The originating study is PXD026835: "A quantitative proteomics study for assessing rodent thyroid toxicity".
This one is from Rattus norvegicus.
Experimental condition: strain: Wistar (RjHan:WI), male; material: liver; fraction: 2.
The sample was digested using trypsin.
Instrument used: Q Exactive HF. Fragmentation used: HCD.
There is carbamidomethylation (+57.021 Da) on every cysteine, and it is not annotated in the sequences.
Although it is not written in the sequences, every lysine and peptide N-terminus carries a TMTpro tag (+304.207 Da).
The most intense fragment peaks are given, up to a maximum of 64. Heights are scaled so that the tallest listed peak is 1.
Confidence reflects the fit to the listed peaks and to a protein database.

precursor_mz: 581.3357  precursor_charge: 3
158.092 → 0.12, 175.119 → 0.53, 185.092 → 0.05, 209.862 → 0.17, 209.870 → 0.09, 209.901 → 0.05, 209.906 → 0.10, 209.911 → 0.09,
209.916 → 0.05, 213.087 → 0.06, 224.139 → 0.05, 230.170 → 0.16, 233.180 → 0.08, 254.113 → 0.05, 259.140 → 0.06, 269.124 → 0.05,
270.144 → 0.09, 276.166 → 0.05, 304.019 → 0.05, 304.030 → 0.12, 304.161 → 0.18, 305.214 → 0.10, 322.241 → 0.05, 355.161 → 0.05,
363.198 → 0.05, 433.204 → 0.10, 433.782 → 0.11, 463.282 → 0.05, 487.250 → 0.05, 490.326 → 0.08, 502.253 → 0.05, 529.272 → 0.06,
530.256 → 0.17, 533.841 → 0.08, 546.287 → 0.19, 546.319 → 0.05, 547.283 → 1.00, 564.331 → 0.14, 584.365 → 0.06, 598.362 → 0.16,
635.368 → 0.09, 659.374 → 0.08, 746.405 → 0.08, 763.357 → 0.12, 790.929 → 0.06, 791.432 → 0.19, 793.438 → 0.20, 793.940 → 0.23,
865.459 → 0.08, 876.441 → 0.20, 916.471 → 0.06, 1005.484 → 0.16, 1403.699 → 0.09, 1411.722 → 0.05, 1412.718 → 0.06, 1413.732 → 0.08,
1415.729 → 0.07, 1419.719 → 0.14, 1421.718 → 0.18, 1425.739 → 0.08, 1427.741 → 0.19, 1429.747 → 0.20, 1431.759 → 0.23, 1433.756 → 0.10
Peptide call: KELSEPSSTR, probability 0.99
Modified residues: only the fixed ones; Theoretical neutral mass: 1740.9867 Da; Matched intensity: 40%; Cleavages seen: 8 of 9; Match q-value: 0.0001; Protein match: Carbamoyl-phosphate synthase [ammonia], mitochondrial (Cps1, P07756); Protein's organism: Rattus norvegicus; Order taken from the database: P6-S7
Peak annotations:
y5 547.283
y1 175.119
y8 876.441
y5-NH3 530.256
b5(2+) 598.362
y9 1005.484
y1-NH3 158.092
y7 763.357
b2(2+) 433.782
whole tag 305.214
y4-NH3 433.204
b4(2+) 533.841
b3(2+) 490.326
y5-H2O 529.272
y2-NH3 259.140
y2 276.166
y3 363.198